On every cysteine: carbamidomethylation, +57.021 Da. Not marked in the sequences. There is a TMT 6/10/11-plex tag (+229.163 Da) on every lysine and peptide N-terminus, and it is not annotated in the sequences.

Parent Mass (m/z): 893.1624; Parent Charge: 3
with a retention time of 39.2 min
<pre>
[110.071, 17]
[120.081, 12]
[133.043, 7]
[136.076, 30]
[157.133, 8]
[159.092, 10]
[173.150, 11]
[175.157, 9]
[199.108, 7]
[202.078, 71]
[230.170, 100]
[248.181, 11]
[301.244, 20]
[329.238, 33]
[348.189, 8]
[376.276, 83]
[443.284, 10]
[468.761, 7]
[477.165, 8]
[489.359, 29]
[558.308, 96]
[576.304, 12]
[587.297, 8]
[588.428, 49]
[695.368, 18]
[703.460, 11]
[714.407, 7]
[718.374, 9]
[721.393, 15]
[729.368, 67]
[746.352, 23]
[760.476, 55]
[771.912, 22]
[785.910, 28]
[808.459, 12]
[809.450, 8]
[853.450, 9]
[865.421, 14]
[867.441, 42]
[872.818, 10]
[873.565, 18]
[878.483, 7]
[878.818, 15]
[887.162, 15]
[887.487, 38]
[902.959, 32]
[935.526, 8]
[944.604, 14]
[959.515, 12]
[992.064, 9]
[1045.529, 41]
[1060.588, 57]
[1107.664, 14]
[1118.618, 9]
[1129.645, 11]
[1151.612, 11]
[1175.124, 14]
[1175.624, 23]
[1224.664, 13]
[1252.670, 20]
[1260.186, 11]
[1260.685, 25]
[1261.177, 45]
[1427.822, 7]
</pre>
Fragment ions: no ion series assigned
Candidate sequences: no peptide assigned
Neutral mass: 2676.465 Da

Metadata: The sample analysed here came from Chryseobacterium sp. P567. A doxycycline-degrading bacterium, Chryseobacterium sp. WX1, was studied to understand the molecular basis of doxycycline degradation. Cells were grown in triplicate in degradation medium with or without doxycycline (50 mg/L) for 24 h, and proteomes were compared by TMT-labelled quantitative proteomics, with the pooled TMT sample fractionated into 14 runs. Digestion protease: trypsin. Which instrument and fragmentation? Orbitrap Exploris 480 and HCD.